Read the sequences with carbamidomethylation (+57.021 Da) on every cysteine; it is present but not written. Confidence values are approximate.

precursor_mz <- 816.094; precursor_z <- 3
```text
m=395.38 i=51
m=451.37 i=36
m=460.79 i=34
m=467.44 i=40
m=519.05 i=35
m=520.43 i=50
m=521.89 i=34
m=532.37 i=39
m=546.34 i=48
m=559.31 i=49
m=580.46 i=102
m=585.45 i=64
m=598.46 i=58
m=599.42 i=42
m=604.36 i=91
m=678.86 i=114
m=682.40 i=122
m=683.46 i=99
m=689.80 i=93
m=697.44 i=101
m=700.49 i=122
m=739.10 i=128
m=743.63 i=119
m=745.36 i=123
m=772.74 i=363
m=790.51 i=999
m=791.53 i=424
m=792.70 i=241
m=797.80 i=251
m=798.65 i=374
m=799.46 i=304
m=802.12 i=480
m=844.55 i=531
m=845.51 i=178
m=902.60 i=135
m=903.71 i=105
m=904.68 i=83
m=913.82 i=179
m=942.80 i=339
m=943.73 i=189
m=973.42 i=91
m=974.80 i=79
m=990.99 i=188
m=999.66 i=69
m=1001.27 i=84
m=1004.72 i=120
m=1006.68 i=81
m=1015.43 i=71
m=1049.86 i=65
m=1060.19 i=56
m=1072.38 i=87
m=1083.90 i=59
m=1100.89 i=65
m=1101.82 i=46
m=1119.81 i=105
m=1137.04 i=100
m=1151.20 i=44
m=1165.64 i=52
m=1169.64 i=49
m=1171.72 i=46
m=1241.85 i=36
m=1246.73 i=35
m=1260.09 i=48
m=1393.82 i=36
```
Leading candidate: VWVM(+15.99)NVVPIDSADTLPIIYER
Reliability: confident
Modified residues: oxidation on M4 | Theoretical neutral mass: 2445.2614 Da | Intensity explained: 46% | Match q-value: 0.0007 | Measured neutral mass: 2445.260 Da
Peak identities: 467.44 -> y(3)+, 532.37 -> b(4)+, 580.46 -> y(4)+, 585.45 -> b(10)++, 745.36 -> b(6)+, 772.74 -> b(14)++, 790.51 -> y(6)+, 791.53 -> y(6)+ M+1, 802.12 -> y(14)++, 844.55 -> b(7)+, 845.51 -> b(7)+ M+1, 990.99 -> b(18)++, 1004.72 -> y(8)+, 1072.38 -> b(19)++ or y(19)-H2O++, 1119.81 -> y(9)+, 1137.04 -> b(20)++, 1169.64 -> b(10)+

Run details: The sample under study is from Populus tremula x Populus alba. Recorded for this sample: strain: INRA 717-1B4; material: leaf; extract: chitin bead affinity pull-down, SDS-PAGE gel slice in-gel tryptic digest. Proteolytic enzyme: trypsin. Acquisition instrument: LTQ Orbitrap Velos. MS2 resolution: low (0.5 m/z tolerance).